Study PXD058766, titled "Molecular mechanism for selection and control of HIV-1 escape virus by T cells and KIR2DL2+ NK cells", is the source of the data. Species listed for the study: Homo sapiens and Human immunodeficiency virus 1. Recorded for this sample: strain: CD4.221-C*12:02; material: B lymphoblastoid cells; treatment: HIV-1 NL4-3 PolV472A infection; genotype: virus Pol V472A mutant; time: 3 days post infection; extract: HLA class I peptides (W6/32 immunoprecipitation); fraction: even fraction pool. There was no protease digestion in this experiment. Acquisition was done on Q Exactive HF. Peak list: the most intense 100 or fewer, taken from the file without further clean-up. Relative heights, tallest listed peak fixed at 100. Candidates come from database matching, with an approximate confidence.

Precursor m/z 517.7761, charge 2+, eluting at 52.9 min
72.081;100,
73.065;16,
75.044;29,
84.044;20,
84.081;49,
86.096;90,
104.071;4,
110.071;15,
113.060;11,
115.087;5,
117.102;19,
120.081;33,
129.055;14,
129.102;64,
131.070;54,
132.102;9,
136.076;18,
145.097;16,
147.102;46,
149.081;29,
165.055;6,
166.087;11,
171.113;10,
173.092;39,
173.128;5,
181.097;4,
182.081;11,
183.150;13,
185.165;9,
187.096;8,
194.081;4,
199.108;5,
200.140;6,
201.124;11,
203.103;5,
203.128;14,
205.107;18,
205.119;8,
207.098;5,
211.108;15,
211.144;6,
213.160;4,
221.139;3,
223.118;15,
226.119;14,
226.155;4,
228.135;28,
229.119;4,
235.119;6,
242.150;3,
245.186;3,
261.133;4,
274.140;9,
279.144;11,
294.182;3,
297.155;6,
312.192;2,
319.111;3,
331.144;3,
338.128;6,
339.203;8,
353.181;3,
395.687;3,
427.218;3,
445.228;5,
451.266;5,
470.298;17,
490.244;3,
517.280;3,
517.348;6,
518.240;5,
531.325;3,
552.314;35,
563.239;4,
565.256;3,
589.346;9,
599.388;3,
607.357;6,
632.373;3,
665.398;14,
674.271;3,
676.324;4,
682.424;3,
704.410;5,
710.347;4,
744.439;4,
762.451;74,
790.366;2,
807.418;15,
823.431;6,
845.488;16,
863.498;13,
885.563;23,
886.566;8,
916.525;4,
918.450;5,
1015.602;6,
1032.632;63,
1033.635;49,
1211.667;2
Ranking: {"VQCPHPQIL": "99%"}
PTMs: none
Matched intensity: 25%
Residues whose order the peaks leave open: V1-Q2, P6-Q7
Assigned peaks: 72.08 -> Imm-V, 86.10 -> Imm-L/I, 228.14 -> b2, 84.04 -> Imm-Q-NH3, 470.30 -> y4, 211.11 -> b2-NH3, 807.42 -> y7, 110.07 -> Imm-H, 132.10 -> y1, 339.20 -> internal-PQI, 607.36 -> y5, 200.14 -> a2, 338.13 -> internal-CPH, 918.45 -> y8-NH3, 704.41 -> y6, 331.14 -> b3, 395.69 -> b7^2+, 565.26 -> b5, 245.19 -> y2, 790.37 -> b7